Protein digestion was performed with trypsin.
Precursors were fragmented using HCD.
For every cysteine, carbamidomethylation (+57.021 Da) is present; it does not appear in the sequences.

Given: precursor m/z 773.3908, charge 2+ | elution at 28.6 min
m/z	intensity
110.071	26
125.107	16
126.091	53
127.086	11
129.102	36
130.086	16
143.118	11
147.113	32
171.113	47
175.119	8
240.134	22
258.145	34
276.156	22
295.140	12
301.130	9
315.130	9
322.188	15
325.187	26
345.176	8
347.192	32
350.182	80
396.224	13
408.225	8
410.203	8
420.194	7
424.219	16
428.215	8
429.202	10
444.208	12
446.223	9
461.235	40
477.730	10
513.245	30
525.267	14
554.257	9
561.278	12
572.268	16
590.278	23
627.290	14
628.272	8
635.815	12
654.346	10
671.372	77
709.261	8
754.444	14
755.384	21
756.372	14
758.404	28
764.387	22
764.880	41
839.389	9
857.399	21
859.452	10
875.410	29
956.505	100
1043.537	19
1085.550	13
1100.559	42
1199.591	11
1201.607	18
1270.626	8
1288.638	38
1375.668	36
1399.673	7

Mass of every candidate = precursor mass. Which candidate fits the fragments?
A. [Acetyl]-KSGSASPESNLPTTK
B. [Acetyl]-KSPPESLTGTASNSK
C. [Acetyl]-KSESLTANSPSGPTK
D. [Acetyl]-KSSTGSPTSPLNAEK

D

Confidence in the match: 99%
Marked peaks:
* 129.102 = y(1)-H2O
* 130.086 = y(1)-NH3
* 143.118 = a(1)
* 147.113 = y(1)
* 171.113 = b(1)
* 240.134 = b(2)-H2O
* 258.145 = b(2)
* 276.156 = y(2)
* 315.130 = int(NAE)
* 325.187 = int(PLN)
* 345.176 = b(3)
* 347.192 = y(3)
* 396.224 = int(PLNA)
* 428.215 = b(4)-H2O
* 429.202 = b(4)-NH3
* 444.208 = y(4)-NH3
* 446.223 = b(4)
* 461.235 = y(4)
* 477.730 = b(10)-H2O++
* 525.267 = int(PLNAE)
* 572.268 = b(6)-H2O
* 590.278 = b(6)
* 635.815 = b(13)++
* 654.346 = y(6)-NH3
* 671.372 = y(6)
* 758.404 = y(7)
* 764.387 = parent-H2O++
* 764.880 = parent-NH3++
* 857.399 = b(9)-H2O
* 859.452 = y(8)
* 875.410 = b(9)
* 956.505 = y(9)
* 1043.537 = y(10)
* 1085.550 = b(11)
* 1100.559 = y(11)
* 1199.591 = b(12)
* 1201.607 = y(12)
* 1270.626 = b(13)
* 1288.638 = y(13)
* 1375.668 = y(14)
* 1399.673 = b(14)